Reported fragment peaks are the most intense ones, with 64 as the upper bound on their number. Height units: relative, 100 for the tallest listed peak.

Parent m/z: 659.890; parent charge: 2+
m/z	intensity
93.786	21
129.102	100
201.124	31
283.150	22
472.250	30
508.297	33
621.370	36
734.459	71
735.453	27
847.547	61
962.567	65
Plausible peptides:
1. VEKDIIIGIYR	very strong, 99%
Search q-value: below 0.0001; Protein match: UDP-glucose 6-dehydrogenase (cps2K, Q9ZIH8); Protein positions: 316-326; Species: Streptococcus pneumoniae; Neutral mass: 1317.765 Da
Labelled peaks:
mz,ion
201.12,a2
508.30,y4
621.37,y5
734.46,y6
847.55,y7
962.57,y8

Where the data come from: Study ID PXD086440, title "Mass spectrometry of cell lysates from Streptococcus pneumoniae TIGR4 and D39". Species listed for the study: Streptococcus pneumoniae TIGR4 and Streptococcus pneumoniae D39. The sample: strain: D39; genotype: wild type; material: cell lysate; extract: size-exclusion fractions 4-5, >10 kDa, SDS-PAGE band. The protease used was trypsin. The mass spectrometer used for acquisition was Q Exactive HF.